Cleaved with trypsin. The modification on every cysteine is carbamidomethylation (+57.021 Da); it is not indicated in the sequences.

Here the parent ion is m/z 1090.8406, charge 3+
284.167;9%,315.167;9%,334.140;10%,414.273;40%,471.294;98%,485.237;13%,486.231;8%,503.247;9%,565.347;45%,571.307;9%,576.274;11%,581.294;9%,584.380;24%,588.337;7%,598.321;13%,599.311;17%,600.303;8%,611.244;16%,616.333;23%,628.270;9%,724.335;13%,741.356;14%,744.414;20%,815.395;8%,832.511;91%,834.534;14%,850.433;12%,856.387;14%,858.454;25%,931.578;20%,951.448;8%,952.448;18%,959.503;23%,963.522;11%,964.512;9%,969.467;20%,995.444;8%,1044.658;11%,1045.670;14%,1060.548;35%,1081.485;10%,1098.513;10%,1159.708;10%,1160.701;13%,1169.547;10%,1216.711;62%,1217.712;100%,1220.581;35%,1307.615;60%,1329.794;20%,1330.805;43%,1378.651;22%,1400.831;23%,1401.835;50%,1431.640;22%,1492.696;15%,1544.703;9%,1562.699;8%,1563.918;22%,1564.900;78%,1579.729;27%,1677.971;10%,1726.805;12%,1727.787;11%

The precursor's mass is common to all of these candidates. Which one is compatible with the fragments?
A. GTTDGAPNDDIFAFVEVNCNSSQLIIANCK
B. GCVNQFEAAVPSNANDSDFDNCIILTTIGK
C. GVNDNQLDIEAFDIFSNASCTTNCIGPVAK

Best fit: C
Matching the b and y ions to the spectrum gives 0 for A, 0 for B and 20 for C.

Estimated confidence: confident
Assigned peaks: int AFD 334.140, y4 414.273, y5 471.294, y6 584.380, b6-NH3 611.244, b6 628.270, b7-NH3 724.335, b7 741.356, y7 744.414, b8 856.387, y8 858.454, b9-H2O 951.448, b9-NH3 952.448, y9 959.503, b9 969.467, y10 1060.548, b10-NH3 1081.485, b10 1098.513, b11 1169.547, y11 1220.581, y12 1307.615, y13 1378.651, b13 1431.640, y14 1492.696, y15-NH3 1562.699, y15 1579.729, y16 1726.805
Further peaks fit a co-eluting peptide: TSISNIYAIGDIVPGLPLAHK, charge 2, m/z 1090.11; its peaks: b5 503.247, y5 565.347, b6 616.333, y8 832.511, b8 850.433, y9 931.578, b9 963.522, y10 1044.658, y12 1216.711, y13 1329.794, y14 1400.831